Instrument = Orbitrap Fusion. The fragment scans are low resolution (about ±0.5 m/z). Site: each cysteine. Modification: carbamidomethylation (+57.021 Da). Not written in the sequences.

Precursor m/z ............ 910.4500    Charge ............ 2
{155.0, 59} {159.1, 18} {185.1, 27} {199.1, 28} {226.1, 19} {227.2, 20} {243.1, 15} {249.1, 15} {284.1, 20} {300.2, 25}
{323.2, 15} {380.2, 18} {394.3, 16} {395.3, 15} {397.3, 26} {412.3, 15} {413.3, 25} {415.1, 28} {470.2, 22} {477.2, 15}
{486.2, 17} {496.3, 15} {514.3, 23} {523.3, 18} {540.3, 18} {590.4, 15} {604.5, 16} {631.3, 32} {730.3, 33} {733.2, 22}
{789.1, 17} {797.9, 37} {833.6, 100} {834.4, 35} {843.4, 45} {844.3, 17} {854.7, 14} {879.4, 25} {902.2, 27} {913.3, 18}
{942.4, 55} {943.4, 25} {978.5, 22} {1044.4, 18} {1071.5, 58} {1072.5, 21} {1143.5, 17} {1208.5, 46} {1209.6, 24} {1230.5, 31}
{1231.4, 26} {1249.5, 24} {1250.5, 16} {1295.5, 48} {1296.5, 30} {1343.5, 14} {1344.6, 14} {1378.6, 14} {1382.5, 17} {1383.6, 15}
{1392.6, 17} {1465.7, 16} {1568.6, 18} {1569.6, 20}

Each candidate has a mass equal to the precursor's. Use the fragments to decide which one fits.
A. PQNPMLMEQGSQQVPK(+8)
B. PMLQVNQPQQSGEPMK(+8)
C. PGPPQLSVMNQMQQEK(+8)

Candidate C. In terms of matched b and y ions, the counts are 6 for A, 2 for B and 13 for C.

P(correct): 99%
Explained peaks: y2 = 284.1 | y3 = 412.3 | y4 = 540.3 | y7 = 913.3 | y8 = 1044.4 | y9 = 1143.5 | y10 = 1230.5 | y11 = 1343.5 | y13 = 1568.6 | y14^2+ = 833.6 | b5 = 477.2 | b6 = 590.4 | y1 or b2 = 155.0 | prec-17^2+ = 902.2 | y10 isotope = 1231.4 | y11 isotope = 1344.6 | y13 isotope = 1569.6